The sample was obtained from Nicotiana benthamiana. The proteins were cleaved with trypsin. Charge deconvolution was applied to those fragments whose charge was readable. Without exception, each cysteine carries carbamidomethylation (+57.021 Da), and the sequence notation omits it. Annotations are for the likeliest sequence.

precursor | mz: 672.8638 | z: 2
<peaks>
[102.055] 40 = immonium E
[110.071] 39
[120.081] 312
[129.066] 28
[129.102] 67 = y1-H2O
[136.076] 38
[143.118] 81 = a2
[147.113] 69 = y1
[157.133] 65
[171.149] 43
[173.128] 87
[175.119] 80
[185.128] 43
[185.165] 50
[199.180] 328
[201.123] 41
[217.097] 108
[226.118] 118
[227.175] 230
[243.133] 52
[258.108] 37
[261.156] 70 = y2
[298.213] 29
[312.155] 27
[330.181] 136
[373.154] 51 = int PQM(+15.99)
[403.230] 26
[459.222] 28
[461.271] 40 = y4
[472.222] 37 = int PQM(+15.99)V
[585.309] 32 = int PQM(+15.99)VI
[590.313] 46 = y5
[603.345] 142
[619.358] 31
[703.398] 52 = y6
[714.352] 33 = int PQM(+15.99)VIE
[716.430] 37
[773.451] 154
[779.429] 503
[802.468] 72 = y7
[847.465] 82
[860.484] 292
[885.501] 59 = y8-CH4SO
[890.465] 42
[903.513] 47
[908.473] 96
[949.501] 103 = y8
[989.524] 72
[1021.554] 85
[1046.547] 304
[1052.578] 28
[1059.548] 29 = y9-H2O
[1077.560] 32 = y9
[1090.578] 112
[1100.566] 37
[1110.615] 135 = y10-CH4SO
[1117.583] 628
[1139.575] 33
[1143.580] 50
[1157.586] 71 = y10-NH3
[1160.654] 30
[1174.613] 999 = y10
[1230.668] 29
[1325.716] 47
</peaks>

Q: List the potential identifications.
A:
* GLPQM(+15.99)VIESINK [0.99]

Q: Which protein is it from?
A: Actin-related protein 4-like (LOC104227832, A0A1U7WET4, Nicotiana sylvestris), residues 147 to 158; the same sequence is also encoded elsewhere (other genes: 5).

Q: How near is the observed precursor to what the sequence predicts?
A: Since the calculated m/z is 672.8632, the error works out to +0.9 ppm.

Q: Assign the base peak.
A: The peak at m/z 1174.613 is the ion y10, which here means the last 10 residues (PQMVIESINK), charge 1+.

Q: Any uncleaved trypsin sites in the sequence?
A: There are none.